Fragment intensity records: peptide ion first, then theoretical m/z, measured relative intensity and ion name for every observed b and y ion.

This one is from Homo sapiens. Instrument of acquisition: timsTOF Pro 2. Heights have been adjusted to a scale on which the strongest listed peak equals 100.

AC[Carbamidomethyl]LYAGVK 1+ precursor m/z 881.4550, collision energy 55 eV
```
232.075(83) b2
345.159(41) b3
374.240(55) y4
537.303(100) y5
650.387(79) y6
810.418(87) y7
```

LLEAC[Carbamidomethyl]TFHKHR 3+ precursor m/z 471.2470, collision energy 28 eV
```
362.704(25) y5^2
413.228(39) y6^2
440.273(41) y3
493.243(47) y7^2
528.761(100) y8^2
577.332(55) y4
593.283(69) y9^2
649.825(55) y10^2
724.400(35) y5
825.448(40) y6
985.478(20) y7
1056.516(27) y8
1185.558(26) y9
```

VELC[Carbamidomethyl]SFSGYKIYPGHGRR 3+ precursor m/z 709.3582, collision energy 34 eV
```
502.233(33) b4
589.265(20) b5
652.355(71) y11^2
695.871(86) y12^2
736.333(58) b6
769.405(51) y13^2
812.921(50) y14^2
892.936(100) y15^2
949.478(78) y16^2
1013.999(55) y17^2
```

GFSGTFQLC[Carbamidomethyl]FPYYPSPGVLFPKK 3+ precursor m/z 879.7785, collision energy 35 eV
```
292.129(53) b3
372.261(43) y3
443.281(72) y8^2
450.198(51) b5
486.797(63) y9^2
519.329(46) y4
535.324(100) y10^2
597.267(61) b6
616.856(96) y11^2
632.413(41) y5
698.387(21) y12^2
725.325(32) b7
731.481(6) y6
746.914(78) y13^2
788.503(71) y7
820.448(48) y14^2
838.409(32) b8
885.556(41) y8
957.005(30) y16^2
972.588(19) y9
998.440(31) b9
1021.034(38) y17^2
1069.641(44) y10
1094.569(38) y18^2
1145.508(76) b10
1173.603(49) y20^2
1217.119(46) y21^2
1232.704(57) y11
1242.561(31) b11
1405.625(40) b12
1568.688(21) b13
```

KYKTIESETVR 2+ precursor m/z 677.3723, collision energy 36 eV
```
375.235(66) y3
420.261(38) b3
591.310(47) y5
634.392(55) b5
720.352(24) y6
763.435(43) b6
833.436(34) y7
850.467(21) b7
934.484(100) y8
979.509(31) b8
1225.642(47) y10
```

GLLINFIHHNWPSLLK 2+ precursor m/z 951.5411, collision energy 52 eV
```
284.197(95) b3
397.281(100) b4
511.324(55) b5
557.366(80) y5
658.392(92) b6
743.445(63) y6
857.488(39) y7
908.535(40) b8
994.547(71) y8
1045.594(22) b9
1131.606(89) y9
1244.690(42) y10
1345.716(28) b11
```

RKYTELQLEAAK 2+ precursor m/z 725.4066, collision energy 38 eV
```
289.187(100) y3
418.230(35) y4
448.267(36) b3
531.314(29) y5
549.314(37) b4
659.372(55) y6
678.357(40) b5
772.456(33) y7
791.441(76) b6
919.500(89) b7
1002.547(8) y9
1032.584(22) b8
1161.626(30) b9
1232.663(24) b10
1303.700(40) b11
```

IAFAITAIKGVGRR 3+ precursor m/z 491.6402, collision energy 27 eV
```
388.242(46) y3
428.777(40) y8^2
479.301(68) y9^2
516.318(53) b5
535.843(61) y10^2
571.362(68) y11^2
571.850(82) b12^2
644.896(100) y12^2
680.415(96) y13^2
```